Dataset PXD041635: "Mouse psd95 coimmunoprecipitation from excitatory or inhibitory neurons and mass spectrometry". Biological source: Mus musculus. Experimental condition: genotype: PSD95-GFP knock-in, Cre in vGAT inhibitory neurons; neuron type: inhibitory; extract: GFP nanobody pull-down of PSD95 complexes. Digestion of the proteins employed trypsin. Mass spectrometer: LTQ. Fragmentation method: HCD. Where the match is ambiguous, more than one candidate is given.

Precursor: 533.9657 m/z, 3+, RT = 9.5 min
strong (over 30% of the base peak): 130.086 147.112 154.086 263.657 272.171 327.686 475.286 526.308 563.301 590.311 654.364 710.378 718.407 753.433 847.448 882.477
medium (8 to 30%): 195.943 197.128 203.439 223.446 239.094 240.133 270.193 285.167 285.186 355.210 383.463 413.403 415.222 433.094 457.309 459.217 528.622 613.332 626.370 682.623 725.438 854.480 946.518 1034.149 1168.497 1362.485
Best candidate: LRQQQVEKDSQIK (0.99)
PTMs: none | Molecular formula: C67H118N22O23 | Calculated mass: 1598.8740 Da | Intensity explained: 67% | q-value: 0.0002 | From protein: Ras/Rap GTPase-activating protein SynGAP (Syngap1, F6SEU4) | Location: 1245-1257 | Precursor neutral mass: 1598.875 Da | Order taken from the database: L1-R2, S10-I12
Annotation: y1-NH3 130.086; y1 147.112; b4(2+) 263.657; b2 270.193; int(RQ) 285.167; b5(2+) 327.686; y7-H2O(2+) 415.222; int(KDSQ) 459.217; y4 475.286; b4 526.308; b9(2+) 563.301; y5 590.311; a5 626.370; b5 654.364; y6 718.407; a6 725.438; b6 753.433; y7 847.448; a7 854.480; b7 882.477; y8 946.518